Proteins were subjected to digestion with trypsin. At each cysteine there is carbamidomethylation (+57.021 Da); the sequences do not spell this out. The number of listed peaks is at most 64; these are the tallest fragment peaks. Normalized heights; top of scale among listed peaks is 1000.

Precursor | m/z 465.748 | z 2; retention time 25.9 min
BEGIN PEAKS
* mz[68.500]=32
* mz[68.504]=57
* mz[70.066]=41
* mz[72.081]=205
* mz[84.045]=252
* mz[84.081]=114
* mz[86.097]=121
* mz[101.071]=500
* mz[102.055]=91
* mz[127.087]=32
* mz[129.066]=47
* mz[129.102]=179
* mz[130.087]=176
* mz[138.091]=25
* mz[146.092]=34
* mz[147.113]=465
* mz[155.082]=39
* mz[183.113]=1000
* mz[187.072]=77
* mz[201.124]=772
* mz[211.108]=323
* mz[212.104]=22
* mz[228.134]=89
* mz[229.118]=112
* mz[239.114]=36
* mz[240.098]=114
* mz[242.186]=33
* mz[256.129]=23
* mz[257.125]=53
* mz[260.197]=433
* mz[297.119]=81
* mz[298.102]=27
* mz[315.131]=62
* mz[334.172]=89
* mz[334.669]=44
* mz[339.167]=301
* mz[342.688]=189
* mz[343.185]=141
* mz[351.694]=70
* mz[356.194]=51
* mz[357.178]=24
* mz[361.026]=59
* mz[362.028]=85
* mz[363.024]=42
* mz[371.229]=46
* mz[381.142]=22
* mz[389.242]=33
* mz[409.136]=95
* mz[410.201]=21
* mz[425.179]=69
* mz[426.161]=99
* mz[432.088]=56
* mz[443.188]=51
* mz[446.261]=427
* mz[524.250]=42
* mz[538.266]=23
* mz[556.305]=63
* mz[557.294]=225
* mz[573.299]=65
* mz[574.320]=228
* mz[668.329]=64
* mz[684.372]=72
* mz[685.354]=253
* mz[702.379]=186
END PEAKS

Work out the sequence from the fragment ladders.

The 2+ precursor ion, m/z 465.748, has neutral mass 929.481 Da.

y ladder from the C-terminus, baseline water + proton = 19.018:
y1 147.113: +128.095 = K
y2 260.197: +113.084 = L/I
y3 389.242: +129.045 = E
y4 446.261: +57.019 = G
y5 574.320: +128.059 = Q
y6 702.379: +128.059 = Q
Interval from the last y ion to the full peptide (MH+): 228.11 = possibly D + L/I, or E + V, or M + P

b fragments, read from the N-terminus, starting with one proton (1.007):
b2 229.118: +228.111 = possibly D + L/I, or E + V, or M + P
b3 357.178: +128.060 = Q

Reading, N- to C-terminus: [228.111 Da]QQGELK (unresolved stretches are given as masses). Mass does not tell L from I, so L stands for either.

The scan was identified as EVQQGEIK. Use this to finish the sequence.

The gap of 228.111 is EV, calculated 228.111.
The whole peptide comes to 929.482 Da, against 929.481 measured.

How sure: confident, 99%
Interpreted peaks:
mz,ion
72.081,imm(V)
84.045,imm(E-H2O)
84.081,imm(K-NH3)
86.097,imm(L/I)
101.071,imm(Q)
102.055,a(1)
129.102,y(1)-H2O
130.087,y(1)-NH3
147.113,y(1)
187.072,GE internal
201.124,a(2)
211.108,b(2)-H2O
228.134,VQ internal
229.118,b(2)
242.186,y(2)-H2O
257.125,QQ internal
260.197,y(2)
297.119,QGE-H2O internal
315.131,QGE internal
339.167,b(3)-H2O
342.688,y(6)-H2O++
351.694,y(6)++
356.194,VQQ internal
357.178,b(3)
371.229,y(3)-H2O
389.242,y(3)
443.188,QQGE internal
446.261,y(4)
524.250,b(5)-H2O
556.305,y(5)-H2O
557.294,y(5)-NH3
574.320,y(5)
684.372,y(6)-H2O
685.354,y(6)-NH3
702.379,y(6)